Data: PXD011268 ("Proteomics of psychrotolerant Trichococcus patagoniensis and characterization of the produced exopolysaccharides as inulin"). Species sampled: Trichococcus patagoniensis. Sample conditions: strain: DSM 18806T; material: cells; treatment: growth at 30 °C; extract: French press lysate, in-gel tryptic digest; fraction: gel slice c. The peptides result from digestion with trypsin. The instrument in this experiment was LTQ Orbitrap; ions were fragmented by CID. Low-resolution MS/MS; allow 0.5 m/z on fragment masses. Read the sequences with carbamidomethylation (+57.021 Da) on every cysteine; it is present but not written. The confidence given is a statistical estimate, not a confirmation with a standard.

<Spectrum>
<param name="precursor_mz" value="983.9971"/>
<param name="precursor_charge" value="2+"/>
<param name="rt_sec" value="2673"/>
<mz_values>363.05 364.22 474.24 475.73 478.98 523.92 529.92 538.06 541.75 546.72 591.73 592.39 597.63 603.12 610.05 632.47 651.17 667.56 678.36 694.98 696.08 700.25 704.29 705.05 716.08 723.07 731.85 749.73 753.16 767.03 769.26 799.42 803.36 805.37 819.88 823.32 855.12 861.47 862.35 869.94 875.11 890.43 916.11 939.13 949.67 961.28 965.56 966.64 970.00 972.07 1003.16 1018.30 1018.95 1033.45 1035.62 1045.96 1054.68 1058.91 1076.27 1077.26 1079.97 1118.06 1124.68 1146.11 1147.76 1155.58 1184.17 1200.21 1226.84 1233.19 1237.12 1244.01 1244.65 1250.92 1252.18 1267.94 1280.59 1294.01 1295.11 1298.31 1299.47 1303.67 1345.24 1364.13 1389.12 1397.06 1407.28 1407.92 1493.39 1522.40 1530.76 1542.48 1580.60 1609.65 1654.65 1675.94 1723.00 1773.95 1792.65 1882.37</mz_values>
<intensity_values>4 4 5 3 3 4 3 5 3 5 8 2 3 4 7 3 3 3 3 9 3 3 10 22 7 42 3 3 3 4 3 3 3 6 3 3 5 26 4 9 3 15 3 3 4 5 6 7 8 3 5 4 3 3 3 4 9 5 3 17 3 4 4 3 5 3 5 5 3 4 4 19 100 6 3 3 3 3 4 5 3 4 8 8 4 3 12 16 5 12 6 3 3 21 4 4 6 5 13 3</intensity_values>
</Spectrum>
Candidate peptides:
* MILSDYPEGASSLESLVR: 99%
Chemical formula: C85H139N21O30S; Share of listed intensity explained: 45%; Bonds covered: 13 of 17; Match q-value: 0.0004; From protein: Small ribosomal subunit biogenesis GTPase RsgA (rsgA, A0A2T5IRG3); Residues: 139-156; Precursor neutral mass: 1965.980 Da; Stretches of unproven order: M1-L3, P7-E8, L16-V17
Peak assignments:
m/z 474.24: y4
m/z 603.12: y5
m/z 694.98: a6 or y13-H2O^2
m/z 704.29: y13^2
m/z 705.05: b6-H2O
m/z 716.08: y6
m/z 723.07: b6
m/z 803.36: y7
m/z 890.43: y8
m/z 961.28: y9
m/z 1018.30: y10
m/z 1077.26: b10
m/z 1244.65: y12
m/z 1407.28: y13
m/z 1493.39: b14
m/z 1522.40: y14
m/z 1580.60: b15
m/z 1609.65: y15
m/z 1792.65: b17